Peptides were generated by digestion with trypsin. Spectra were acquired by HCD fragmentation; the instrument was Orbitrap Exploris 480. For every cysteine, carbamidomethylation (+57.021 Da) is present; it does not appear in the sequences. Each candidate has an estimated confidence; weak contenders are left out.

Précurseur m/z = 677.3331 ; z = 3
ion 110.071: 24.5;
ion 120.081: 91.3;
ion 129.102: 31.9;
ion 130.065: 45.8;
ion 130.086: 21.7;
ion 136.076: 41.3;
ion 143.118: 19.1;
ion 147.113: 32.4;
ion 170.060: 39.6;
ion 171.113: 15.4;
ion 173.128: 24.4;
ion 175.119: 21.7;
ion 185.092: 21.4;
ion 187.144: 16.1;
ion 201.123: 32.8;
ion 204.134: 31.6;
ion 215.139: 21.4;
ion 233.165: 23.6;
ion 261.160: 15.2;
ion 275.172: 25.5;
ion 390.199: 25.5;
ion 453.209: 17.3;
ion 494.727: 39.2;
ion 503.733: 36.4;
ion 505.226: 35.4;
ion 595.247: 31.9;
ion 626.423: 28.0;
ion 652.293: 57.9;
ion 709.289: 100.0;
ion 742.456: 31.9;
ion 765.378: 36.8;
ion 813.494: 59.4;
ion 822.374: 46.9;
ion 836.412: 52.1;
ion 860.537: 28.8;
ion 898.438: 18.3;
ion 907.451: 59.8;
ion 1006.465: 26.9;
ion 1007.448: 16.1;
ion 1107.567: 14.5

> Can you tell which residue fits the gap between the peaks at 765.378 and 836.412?
Taking the difference yields 71.034, in agreement with alanine (A), residue mass 71.037.

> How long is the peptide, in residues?
Length: 19 residues.

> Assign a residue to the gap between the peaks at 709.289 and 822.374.
gap=113.085; residue=leucine or isoleucine (L/I); residue mass=113.084

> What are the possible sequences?
DHDNLNITTVAALFDDAGK [99%]

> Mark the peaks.
147.113 is y1; 204.134 is y2; 275.172 is y3; 390.199 is y4; 505.226 is y5; 652.293 is y6; 765.378 is y7; 836.412 is y8; 907.451 is y9; 1107.567 is y11; 595.247 is b5; 709.289 is b6; 822.374 is b7; 129.102 is y1-H2O; 130.086 is y1-NH3; 453.209 is b8-H2O++; 1006.465 is b9-H2O; 1007.448 is b9-NH3; 503.733 is b9-H2O++; 143.118 is internal-VA-CO; 171.113 is internal-VA; 173.128 is internal-TV-CO; 187.144 is internal-IT-CO; 201.123 is internal-TV; 215.139 is internal-IT; 233.165 is internal-LF-CO; 261.160 is internal-LF; 110.071 is imm. H; 120.081 is imm. F

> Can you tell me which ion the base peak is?
m/z: 709.289 | Ion: b6 | Description: the first 6 residues (DHDNLN), charge 1+

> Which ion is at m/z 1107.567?
It is y11 at m/z 1107.567: the last 11 residues (TVAALFDDAGK), charge 1+.

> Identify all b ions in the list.
b5, b6 and b7.

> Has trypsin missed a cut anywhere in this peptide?
Zero missed sites.